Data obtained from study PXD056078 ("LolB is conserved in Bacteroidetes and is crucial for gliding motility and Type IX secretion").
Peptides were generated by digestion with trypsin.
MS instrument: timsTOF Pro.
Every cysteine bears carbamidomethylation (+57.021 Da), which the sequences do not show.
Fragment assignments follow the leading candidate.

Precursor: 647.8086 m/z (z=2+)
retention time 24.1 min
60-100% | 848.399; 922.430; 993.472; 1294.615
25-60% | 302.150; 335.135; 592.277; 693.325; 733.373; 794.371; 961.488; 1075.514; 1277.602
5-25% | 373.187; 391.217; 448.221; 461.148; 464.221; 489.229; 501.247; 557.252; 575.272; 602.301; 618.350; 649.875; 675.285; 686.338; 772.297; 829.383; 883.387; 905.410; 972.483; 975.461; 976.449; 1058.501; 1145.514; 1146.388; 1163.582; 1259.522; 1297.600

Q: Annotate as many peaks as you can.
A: 464.221 y4 | 592.277 y6 +GA | 693.325 y7 +T | 794.371 y8 +T | 922.430 y9 +Q | 993.472 y10 +A | 1163.582 y12 +GI | 302.150 b3 +MGI | 373.187 b4 +A | 501.247 b5 +Q | 602.301 b6 +T | 905.410 y9-NH3 | 975.461 y10-H2O | 976.449 y10-NH3 | 1294.615 parent

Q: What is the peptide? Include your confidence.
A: MGIAQTTGAMEGK (99%)

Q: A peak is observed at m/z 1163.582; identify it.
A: It is y12 at m/z 1163.582: the last 12 residues (GIAQTTGAMEGK), charge 1+.

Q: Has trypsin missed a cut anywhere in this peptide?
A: Zero.

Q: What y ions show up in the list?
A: y4, y6, y7, y8, y9, y10 and y12.

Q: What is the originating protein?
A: Potassium-transporting ATPase potassium-binding subunit (kdpA, A5FIF9), residues 314 to 326.